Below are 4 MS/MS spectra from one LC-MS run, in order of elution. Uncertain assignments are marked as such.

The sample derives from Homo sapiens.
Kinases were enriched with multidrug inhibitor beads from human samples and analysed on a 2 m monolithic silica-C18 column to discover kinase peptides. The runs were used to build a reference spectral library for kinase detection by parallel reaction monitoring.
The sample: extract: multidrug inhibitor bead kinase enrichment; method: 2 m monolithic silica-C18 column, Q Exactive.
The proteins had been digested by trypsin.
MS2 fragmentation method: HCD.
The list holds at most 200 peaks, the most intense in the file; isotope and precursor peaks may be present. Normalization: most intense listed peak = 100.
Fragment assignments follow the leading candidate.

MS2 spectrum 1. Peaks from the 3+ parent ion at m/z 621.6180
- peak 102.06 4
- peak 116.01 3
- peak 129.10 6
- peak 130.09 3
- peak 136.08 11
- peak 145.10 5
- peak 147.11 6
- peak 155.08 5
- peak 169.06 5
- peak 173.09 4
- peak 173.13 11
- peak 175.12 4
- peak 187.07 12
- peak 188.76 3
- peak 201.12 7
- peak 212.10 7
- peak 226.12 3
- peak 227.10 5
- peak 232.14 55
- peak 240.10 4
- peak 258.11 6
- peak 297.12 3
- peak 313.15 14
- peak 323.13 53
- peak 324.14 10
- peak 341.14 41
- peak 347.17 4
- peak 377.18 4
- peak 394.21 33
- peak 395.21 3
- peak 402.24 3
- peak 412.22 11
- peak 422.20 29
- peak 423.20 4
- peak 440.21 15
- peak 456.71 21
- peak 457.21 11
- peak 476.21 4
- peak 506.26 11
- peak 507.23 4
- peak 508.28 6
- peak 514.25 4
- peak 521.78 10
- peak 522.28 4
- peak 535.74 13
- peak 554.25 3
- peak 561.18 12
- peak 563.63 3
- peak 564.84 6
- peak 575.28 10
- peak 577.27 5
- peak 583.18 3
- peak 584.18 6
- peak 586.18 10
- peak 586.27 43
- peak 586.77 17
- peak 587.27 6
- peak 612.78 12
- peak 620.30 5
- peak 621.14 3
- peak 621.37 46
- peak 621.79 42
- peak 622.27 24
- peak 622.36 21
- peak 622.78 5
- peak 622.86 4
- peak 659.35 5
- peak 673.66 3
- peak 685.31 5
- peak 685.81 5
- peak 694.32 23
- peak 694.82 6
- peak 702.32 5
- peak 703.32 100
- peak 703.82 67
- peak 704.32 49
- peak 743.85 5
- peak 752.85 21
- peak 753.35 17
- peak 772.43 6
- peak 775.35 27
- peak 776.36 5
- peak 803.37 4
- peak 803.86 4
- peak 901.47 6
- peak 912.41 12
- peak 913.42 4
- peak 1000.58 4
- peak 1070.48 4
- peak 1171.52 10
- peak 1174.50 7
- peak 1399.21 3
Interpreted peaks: 175.12 -> y1 +R; 232.14 -> y2 +G; 347.17 -> y3 +D; 476.21 -> y4 +E; 575.28 -> y5 +V; 775.35 -> y7 +AQ(deam); 912.41 -> y8 +H; 456.71 -> y8 2+; 507.23 -> y9 2+ +T; 1070.48 -> y10 +G; 535.74 -> y10 2+; 1171.52 -> y11 +T; 586.27 -> y11 2+; 703.32 -> y13 2+ +YA; 752.85 -> y14 2+ +V; 803.37 -> y15 2+ +T; 187.07 -> b2 +EG; 258.11 -> b3 +A; 577.27 -> y11-H2O 2+; 612.78 -> y12-H2O 2+; 743.85 -> y14-H2O 2+; 169.06 -> b2-H2O; 240.10 -> b3-H2O; 341.14 -> b4-H2O; 440.21 -> b5-H2O; 102.06 -> a1; 145.10 -> internal AT-CO; 155.08 -> internal AT-H2O; 173.09 -> internal AT; 173.13 -> internal TV-CO; 201.12 -> internal TV; 136.08 -> Imm-Y; 457.21 -> y8 2+ isotope; 586.77 -> y11 2+ isotope; 587.27 -> y11 2+ 2nd isotope; 703.82 -> y13 2+ isotope; 704.32 -> y13 2+ 2nd isotope; 753.35 -> y14 2+ isotope; 776.36 -> y7 isotope; 913.42 -> y8 isotope
Call: EGATVYATGTHAQ(deam)VEDGR (confidence 0.99)

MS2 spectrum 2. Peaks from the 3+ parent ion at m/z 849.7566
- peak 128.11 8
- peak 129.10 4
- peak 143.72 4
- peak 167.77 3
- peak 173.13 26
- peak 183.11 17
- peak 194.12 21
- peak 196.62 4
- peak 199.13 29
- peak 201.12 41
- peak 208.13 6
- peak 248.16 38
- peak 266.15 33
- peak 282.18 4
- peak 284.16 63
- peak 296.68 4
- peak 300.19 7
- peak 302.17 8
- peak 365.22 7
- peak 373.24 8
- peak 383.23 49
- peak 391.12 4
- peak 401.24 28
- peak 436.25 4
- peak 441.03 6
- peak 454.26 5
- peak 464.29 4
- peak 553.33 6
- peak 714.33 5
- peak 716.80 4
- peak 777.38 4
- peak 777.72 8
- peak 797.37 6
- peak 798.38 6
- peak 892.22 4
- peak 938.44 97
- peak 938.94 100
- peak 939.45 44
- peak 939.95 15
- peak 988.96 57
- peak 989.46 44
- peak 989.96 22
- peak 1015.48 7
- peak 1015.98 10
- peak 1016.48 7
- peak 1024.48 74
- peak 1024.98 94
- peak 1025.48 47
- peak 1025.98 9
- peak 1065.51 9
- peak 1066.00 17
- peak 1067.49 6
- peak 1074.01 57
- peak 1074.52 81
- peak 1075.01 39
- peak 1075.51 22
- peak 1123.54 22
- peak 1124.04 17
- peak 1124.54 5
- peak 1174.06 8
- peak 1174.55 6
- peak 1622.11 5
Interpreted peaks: 248.16 -> y2 +TK; 714.33 -> y6; 797.37 -> y14 2+; 938.44 -> y17 2+ +PGQ; 988.96 -> y18 2+ +T; 1024.48 -> y19 2+ +A; 1074.01 -> y20 2+ +V; 1123.54 -> y21 2+ +V; 1174.06 -> y22 2+ +T; 201.12 -> b2 +VT; 302.17 -> b3 +T; 401.24 -> b4 +V; 129.10 -> y1-H2O; 1015.48 -> y19-H2O 2+; 1015.98 -> y19-NH3 2+; 1065.51 -> y20-NH3 2+; 183.11 -> b2-H2O; 284.16 -> b3-H2O; 383.23 -> b4-H2O; 553.33 -> b6-H2O; 173.13 -> a2; 373.24 -> a4; 282.18 -> internal TVV-H2O; 300.19 -> internal TVV; 938.94 -> y17 2+ isotope; 939.45 -> y17 2+ 2nd isotope; 939.95 -> y17 2+ 3rd isotope; 989.46 -> y18 2+ isotope; 989.96 -> y18 2+ 2nd isotope; 1016.48 -> y19-NH3 2+ isotope; 1024.98 -> y19 2+ isotope; 1025.48 -> y19 2+ 2nd isotope; 1025.98 -> y19 2+ 3rd isotope; 1074.52 -> y20 2+ isotope; 1124.04 -> y21 2+ isotope; 1124.54 -> y21 2+ 2nd isotope; 1174.55 -> y22 2+ isotope
Call: VTTVVATPGQGPDRPQ(deam)EVSYTDTK (confidence 0.80) or VTTVVATPGQ(deam)GPDRPQEVSYTDTK (confidence 0.10)

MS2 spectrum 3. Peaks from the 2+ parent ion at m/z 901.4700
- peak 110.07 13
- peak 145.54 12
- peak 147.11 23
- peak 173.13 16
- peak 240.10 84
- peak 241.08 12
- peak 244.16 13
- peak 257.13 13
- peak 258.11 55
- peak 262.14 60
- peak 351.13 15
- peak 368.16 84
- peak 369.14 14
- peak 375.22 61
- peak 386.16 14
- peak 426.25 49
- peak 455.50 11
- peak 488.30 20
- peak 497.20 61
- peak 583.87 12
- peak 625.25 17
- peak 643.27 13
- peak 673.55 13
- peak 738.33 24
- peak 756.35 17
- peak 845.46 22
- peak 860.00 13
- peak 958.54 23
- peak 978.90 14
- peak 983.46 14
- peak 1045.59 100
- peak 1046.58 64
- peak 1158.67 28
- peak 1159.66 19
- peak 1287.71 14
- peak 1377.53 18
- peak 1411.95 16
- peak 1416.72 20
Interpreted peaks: 147.11 -> y1 +K; 262.14 -> y2 +D; 375.22 -> y3 +I; 488.30 -> y4 +I; 845.46 -> y7 +QQT; 958.54 -> y8 +L; 1045.59 -> y9 +S; 1158.67 -> y10 +L; 258.11 -> b2 +EQ; 386.16 -> b3 +Q; 643.27 -> b5 +EQ; 756.35 -> b6 +L; 240.10 -> b2-H2O; 241.08 -> b2-NH3; 368.16 -> b3-H2O; 369.14 -> b3-NH3; 497.20 -> b4-H2O; 625.25 -> b5-H2O; 738.33 -> b6-H2O; 257.13 -> internal QQ
Call: EQQEQLSLQQTIIDK with an M+1 precursor (confidence 0.90)

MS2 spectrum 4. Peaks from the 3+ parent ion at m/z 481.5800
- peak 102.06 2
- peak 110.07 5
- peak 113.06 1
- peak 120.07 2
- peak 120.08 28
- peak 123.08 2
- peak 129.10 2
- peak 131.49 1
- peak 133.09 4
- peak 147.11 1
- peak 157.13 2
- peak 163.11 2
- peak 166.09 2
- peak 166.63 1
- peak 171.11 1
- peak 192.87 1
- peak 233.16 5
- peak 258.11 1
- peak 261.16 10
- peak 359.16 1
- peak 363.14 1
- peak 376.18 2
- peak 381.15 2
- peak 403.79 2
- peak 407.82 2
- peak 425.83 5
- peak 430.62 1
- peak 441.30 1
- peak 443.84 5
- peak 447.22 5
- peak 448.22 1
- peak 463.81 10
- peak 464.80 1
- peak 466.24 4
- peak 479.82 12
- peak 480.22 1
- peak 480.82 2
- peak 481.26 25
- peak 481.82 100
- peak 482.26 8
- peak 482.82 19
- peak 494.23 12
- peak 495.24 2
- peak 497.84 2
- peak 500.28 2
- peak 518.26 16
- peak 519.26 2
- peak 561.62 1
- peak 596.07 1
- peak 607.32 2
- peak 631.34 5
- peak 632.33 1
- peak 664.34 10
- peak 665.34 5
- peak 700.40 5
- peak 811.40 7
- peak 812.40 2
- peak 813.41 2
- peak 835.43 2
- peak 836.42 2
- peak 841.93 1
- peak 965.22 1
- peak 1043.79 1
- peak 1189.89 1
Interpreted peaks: 147.11 -> y1 +K; 261.16 -> y2 +N; 376.18 -> y3 +D; 447.22 -> y4 +A; 518.26 -> y5 +A; 631.34 -> y6 +I; 835.43 -> y8 +GF; 381.15 -> b3 +HEN; 494.23 -> b4 +I; 607.32 -> b5 +L; 664.34 -> b6 +G; 811.40 -> b7 +F; 129.10 -> y1-H2O; 359.16 -> y3-NH3; 466.24 -> y9-NH3 2+; 363.14 -> b3-H2O; 171.11 -> internal LG; 102.06 -> Imm-E; 110.07 -> Imm-H; 120.08 -> Imm-F; 448.22 -> y4 isotope; 495.24 -> b4 isotope; 519.26 -> y5 isotope; 665.34 -> b6 isotope; 812.40 -> b7 isotope; 813.41 -> b7 2nd isotope
Call: HENILGFIAADNK with an M+1 precursor (confidence 0.90)